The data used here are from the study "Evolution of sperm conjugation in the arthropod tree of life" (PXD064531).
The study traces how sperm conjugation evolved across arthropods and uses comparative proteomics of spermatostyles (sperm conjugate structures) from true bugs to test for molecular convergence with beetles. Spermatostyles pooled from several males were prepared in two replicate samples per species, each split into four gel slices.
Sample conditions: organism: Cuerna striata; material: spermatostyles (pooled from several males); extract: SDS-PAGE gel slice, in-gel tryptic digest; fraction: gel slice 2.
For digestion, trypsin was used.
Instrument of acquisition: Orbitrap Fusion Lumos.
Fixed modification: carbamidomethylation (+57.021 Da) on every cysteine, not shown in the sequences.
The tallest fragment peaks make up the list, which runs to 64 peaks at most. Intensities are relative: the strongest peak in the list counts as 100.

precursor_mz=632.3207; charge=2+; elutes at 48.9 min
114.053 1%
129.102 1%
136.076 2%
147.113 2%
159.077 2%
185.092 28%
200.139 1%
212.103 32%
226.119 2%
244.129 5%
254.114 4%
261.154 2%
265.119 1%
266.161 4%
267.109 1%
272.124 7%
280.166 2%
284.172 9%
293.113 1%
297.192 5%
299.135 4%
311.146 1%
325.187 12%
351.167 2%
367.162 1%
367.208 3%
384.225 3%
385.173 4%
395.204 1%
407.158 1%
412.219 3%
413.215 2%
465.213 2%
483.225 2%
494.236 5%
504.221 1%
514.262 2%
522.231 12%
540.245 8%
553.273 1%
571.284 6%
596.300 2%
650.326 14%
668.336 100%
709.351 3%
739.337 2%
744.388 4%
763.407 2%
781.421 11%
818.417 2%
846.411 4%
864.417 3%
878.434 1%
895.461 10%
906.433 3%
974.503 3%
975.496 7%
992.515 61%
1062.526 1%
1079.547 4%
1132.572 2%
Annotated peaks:
- 147.113: y1
- 284.172: y2
- 413.215: y3
- 514.262: y4
- 571.284: y5
- 668.336: y6
- 781.421: y7
- 895.461: y8
- 992.515: y9
- 1079.547: y10
- 114.053: b1
- 185.092: b2
- 272.124: b3
- 483.225: b5
- 596.300: b6
- 129.102: y1-H2O
- 266.161: y2-H2O
- 395.204: y3-H2O
- 553.273: y5-H2O
- 650.326: y6-H2O
- 763.407: y7-H2O
- 878.434: y8-NH3
- 974.503: y9-H2O
- 975.496: y9-NH3
- 1062.526: y10-NH3
- 1132.572: y11-H2O
- 254.114: b3-H2O
- 351.167: b4-H2O
- 465.213: b5-H2O
- 244.129: a3
- 159.077: internal-AS
- 212.103: internal-PN
- 267.109: internal-EH
- 299.135: internal-SPN
- 325.187: internal-PNI
- 385.173: internal-PGTE
- 412.219: internal-SPNI
- 522.231: internal-PGTEH
Assignment: (ac)-AASPNIPGTEHK
How sure: 99%
Other possibilities: none
Modifications: acetylation on the N-terminus
Explained intensity: 86%
Protein: Uncharacterized protein (g.40550, A0A1B6GN49)
Measured neutral mass: 1262.627 Da